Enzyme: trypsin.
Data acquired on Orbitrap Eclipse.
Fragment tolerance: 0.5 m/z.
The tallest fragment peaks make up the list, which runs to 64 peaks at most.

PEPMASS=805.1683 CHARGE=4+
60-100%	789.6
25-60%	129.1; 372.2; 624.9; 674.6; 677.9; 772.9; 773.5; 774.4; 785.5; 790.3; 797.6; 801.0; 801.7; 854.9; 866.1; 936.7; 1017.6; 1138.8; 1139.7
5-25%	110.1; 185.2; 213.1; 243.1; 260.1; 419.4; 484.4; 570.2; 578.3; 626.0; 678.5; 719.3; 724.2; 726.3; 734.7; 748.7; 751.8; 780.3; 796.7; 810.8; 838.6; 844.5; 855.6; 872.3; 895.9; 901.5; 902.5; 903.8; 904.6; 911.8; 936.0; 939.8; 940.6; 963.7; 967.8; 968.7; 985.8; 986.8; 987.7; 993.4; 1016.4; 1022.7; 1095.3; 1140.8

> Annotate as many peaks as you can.
260.1 = y2+ +LK, 789.6 = y8+, 1017.6 = y10+ +DL, 936.0 = y17++, 985.8 = y18++ +V, 855.6 = b7+, 624.9 = b10++ +QQH, 674.6 = b11++ +V, 724.2 = b12++ +V, 911.8 = b15++ +IDM[Oxidation], 734.7 = b18+++ +LEH, 810.8 = b20+++ +DL, 844.5 = b21+++ +T, 939.8 = b24+++ +TAN, 772.9 = y14++ or b19+++, 902.5 = y9+ or b15-H2O++, 801.0 = parent-H2O++++, 110.1 = imm H

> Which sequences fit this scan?
1. KLEQQVEQQHVVIDM[Oxidation]LEHDLTTANAALK (confidence 0.99)

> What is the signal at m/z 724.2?
The ion at m/z 724.2 is b12++, corresponding to the first 12 residues (KLEQQVEQQHVV), charge 2+.

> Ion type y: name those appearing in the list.
y2, y8, y10, y17 and y18.